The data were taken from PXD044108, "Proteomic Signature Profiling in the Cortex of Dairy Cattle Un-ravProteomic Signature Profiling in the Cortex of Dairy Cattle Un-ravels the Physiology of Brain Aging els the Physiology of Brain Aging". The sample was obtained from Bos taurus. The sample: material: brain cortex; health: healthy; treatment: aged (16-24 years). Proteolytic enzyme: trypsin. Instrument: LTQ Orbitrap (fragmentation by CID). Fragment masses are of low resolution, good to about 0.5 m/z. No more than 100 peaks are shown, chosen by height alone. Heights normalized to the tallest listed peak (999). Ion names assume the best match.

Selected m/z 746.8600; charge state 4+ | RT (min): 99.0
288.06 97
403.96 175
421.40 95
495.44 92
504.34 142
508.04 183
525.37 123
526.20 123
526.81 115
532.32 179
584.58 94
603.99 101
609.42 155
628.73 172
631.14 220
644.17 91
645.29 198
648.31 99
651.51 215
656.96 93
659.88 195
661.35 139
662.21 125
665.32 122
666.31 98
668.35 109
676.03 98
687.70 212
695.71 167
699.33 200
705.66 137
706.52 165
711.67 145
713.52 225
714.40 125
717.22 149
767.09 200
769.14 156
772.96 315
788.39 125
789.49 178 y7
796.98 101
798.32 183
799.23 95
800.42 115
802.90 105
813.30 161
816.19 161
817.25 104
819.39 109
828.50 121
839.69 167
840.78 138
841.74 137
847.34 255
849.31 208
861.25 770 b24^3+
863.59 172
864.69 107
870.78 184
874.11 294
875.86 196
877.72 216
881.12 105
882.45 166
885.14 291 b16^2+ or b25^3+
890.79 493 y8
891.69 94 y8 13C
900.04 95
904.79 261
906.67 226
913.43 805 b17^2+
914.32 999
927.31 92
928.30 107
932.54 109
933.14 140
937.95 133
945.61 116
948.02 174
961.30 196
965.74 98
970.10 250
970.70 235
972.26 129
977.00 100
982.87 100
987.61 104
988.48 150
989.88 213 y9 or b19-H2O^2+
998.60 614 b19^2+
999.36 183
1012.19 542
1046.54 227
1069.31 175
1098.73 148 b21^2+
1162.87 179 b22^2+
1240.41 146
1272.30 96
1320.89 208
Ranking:
- EHAKETEEAGDEVETLGLGVTQEQASAR | 0.90
Molecular formula: C122H198N36O51; Precursor error: +3.4 ppm; Share of listed intensity explained: 20%; Bonds covered: 6 of 27; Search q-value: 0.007; Organism: Bos taurus